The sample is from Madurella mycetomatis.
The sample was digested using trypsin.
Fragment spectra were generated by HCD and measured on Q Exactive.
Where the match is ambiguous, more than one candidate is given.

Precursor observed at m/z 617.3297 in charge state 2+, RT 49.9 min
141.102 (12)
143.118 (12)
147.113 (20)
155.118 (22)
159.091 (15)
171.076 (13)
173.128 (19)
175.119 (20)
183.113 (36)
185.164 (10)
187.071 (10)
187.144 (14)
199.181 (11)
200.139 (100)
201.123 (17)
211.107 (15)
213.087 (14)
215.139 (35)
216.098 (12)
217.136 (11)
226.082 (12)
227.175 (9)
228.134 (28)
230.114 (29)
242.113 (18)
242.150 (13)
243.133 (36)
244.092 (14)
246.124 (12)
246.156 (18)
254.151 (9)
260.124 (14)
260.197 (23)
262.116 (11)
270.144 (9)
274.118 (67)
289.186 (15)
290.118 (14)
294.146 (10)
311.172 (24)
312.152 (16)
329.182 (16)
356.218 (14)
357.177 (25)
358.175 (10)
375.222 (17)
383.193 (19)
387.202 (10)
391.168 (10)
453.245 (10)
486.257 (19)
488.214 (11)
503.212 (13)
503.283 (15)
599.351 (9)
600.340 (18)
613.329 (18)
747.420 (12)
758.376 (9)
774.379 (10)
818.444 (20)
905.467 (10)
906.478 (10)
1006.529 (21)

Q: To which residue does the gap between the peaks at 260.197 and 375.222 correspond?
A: Gap 115.025: aspartate (D), residue mass 115.027.

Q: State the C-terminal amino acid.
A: K (lysine).

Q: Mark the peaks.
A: 147.113 [y1] | 200.139 [a2] | 211.107 [b2-17] | 228.134 [b2] | 242.113 [internal-TSA-18] | 260.124 [internal-TSA] | 260.197 [y2] | 290.118 [internal-SAM] | 311.172 [b3-18] | 312.152 [b3-17] | 329.182 [b3] | 357.177 [internal-IQD] | 375.222 [y3] | 391.168 [internal-TSAM] | 453.245 [y8(2+)] | 486.257 [y4-17] | 488.214 [internal-MIQD] | 503.283 [y4] | 818.444 [y7] | 905.467 [y8] | 906.478 [y8 M+1] | 1006.529 [y9]

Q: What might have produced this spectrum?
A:
1) NLTSAMIQDLK: high